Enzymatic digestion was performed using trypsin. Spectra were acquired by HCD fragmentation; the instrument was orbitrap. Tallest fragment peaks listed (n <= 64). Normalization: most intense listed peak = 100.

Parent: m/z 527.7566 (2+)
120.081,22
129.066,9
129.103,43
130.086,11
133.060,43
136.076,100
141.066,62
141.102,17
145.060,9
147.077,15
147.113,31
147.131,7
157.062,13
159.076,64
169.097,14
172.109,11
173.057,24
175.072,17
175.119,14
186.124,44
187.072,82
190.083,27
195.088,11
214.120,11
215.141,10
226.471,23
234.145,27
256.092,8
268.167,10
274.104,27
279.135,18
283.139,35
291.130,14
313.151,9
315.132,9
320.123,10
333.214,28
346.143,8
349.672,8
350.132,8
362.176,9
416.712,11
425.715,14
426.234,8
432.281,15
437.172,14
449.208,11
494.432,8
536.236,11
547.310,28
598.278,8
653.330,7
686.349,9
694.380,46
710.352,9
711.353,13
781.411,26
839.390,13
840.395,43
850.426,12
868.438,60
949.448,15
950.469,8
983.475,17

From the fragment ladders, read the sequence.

Precursor m/z 527.7566, charge 2+, neutral mass 1053.499 Da.

y series, reading in from the C-terminus, initial value water plus a proton (19.018):
y1 147.113: +128.095 = K
y2 234.145: +87.032 = S
y3 333.214: +99.069 = V
y4 432.281: +99.067 = V
y5 547.310: +115.029 = D
y6 694.380: +147.070 = F
y7 781.411: +87.031 = S
y8 868.438: +87.027 = S
y9 983.475: +115.037 = D
From the end of the y ladder to the whole peptide (MH+): 71.03 = A

The b ladder begins at 1.007 (a proton) and is read from the N-terminus:
b 187.072: +186.065 = a mass that would fit W, or A + D, or E + G
b 274.104: +87.032 = S

The peptide matched here is ADSSFDVVSK; its mass is calculated as 1053.498 Da.

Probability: 99%
Peaks accounted for: imm. F = 120.081 | y_1-H2O = 129.103 | y_1-NH3 = 130.086 | y_1 = 147.113 | a_2 = 159.076 | b_2 = 187.072 | y_2 = 234.145 | b_3-H2O = 256.092 | b_3 = 274.104 | y_3 = 333.214 | int. SFD = 350.132 | y_8-H2O^2+ = 425.715 | y_4 = 432.281 | y_5 = 547.310 | y_6 = 694.380 | y_7 = 781.411 | y_8-H2O = 850.426 | y_8 = 868.438 | y_9 = 983.475